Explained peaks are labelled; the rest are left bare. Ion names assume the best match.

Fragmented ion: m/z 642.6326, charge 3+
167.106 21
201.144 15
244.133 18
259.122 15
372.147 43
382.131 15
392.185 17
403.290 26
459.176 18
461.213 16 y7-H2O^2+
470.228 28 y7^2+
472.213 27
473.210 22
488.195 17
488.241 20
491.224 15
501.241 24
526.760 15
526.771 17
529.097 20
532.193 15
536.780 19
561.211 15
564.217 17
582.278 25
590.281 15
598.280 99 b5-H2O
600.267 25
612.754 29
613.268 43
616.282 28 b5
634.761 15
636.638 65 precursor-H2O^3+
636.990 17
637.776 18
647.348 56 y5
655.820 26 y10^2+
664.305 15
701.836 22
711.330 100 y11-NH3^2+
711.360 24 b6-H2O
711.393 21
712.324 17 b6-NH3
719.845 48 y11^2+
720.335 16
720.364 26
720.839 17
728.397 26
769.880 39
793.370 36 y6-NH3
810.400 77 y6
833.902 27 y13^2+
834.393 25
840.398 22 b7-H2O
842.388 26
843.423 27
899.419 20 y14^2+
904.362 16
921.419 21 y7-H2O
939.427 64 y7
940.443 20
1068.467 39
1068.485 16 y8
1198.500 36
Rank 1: QMEVQLEEEYEDKQK
Est. probability: 99%
Next best: none in contention
PTMs: none; Molecular formula: C81H128N20O32S; Monoisotopic mass: 1924.8724 Da; Precursor mass error: +1.8 ppm; Intensity explained: 44%; Bond coverage: 8 of 14; Protein match: Unconventional myosin-XVIIIa (Myo18a, Q9JMH9); Residues: 1606-1620; Neutral mass: 1924.876 Da

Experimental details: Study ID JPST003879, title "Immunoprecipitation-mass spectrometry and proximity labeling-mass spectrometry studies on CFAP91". organism=Mus musculus. Sample details: method: nanoLC-MS/MS, timsTOF Pro. Digested with trypsin.